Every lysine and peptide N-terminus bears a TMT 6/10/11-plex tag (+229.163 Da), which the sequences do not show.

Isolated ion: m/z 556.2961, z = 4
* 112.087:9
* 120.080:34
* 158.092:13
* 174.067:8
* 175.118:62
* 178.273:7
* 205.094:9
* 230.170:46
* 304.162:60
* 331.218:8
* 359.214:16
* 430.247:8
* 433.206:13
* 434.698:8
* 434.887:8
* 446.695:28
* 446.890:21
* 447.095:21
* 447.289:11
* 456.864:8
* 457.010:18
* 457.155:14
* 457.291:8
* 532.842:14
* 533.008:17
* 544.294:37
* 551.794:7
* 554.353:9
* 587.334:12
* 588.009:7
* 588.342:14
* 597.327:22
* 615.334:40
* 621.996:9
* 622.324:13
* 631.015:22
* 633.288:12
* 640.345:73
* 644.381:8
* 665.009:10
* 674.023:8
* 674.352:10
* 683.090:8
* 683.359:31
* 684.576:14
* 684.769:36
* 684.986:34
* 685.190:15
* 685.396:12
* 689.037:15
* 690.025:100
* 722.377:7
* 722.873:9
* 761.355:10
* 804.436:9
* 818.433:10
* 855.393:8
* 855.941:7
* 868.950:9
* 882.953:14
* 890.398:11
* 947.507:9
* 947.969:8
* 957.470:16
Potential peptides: {"EAGGAFGKREQAEEER": "very high"}
PTMs: only the fixed ones | Formula: C88[13C]8H154N26[15N]2O32 | Share of listed intensity explained: 49% | Backbone bonds with an ion: 10 of 15 | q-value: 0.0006 | Protein: ATPase inhibitor, mitochondrial (ATP5IF1, Q9UII2) | Location: 42-57 | Residues whose order the peaks leave open: F6-R9, A12-E13
Annotated peaks:
y1	175.118
y2	304.162
y3	433.206
y5	633.288
y6	761.355
y7	890.398
y11^2	804.436
y15^3	621.996
b1	359.214
b2	430.247
b4	544.294
b5	615.334
b13^3	597.327
b14^3	640.345
b15^3	683.359
y1-NH3	158.092
y10-NH3^2	722.377
a1	331.218
a5	587.334
prec-H2O^4	551.794
imm R-NH3	112.087
imm F	120.080
cleaved tag	230.170
y15^3 iso1	622.324
y10-NH3^2 iso1	722.873

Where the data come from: Species in the dataset: Homo sapiens and Rattus norvegicus. enzyme=Arg-C. Fragmentation: HCD; instrument: Orbitrap Fusion Lumos.